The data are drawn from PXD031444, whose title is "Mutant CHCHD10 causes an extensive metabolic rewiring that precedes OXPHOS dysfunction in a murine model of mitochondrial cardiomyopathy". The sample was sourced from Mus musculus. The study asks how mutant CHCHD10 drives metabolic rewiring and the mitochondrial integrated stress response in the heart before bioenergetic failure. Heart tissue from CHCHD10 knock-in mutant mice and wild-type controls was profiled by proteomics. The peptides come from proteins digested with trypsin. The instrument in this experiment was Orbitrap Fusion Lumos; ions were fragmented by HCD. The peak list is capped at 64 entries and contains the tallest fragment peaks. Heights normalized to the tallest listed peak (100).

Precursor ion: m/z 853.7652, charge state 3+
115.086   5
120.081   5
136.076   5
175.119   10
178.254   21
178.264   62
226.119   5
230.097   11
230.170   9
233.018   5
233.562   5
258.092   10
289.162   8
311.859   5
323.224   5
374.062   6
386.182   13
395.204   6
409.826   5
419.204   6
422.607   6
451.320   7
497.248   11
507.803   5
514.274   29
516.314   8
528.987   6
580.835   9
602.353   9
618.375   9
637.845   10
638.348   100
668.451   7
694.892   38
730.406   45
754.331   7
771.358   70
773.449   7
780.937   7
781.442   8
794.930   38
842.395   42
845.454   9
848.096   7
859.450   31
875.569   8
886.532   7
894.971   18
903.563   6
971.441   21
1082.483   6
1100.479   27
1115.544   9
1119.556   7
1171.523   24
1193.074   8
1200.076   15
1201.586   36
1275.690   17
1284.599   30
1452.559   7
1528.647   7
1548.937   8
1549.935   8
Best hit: (+304.21)-IRESIQEDLAEEAPC(+57.02)PQGGR (confidence 99%)
Formula: C100[13C]7H176N30[15N]2O38S | Explained intensity: 66% | Bond coverage: 12 of 19 | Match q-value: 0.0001 | Organism: Mus musculus
Labelled peaks: 175.119 (y1 +R) | 289.162 (y3 +GG) | 514.274 (y5 +PQ) | 771.358 (y7 +PC(+57.02)) | 386.182 (y7^2) | 842.395 (y8 +A) | 971.441 (y9 +E) | 1100.479 (y10 +E) | 1171.523 (y11 +A) | 1284.599 (y12 +L) | 903.563 (b5) | 516.314 (b6^2 +Q) | 580.835 (b7^2 +E) | 1275.690 (b8 +D) | 638.348 (b8^2) | 694.892 (b9^2 +L) | 730.406 (b10^2 +A) | 794.930 (b11^2 +E) | 859.450 (b12^2 +E) | 894.971 (b13^2 +A) | 497.248 (y5-17) | 754.331 (y7-17) | 773.449 (b4-17) | 886.532 (b5-17) | 507.803 (b6-17^2) | 875.569 (a5) | 848.096 (parent-17^3) | 226.119 (internal PQ) | 230.097 (internal PC(+57.02)-28) | 258.092 (internal PC(+57.02))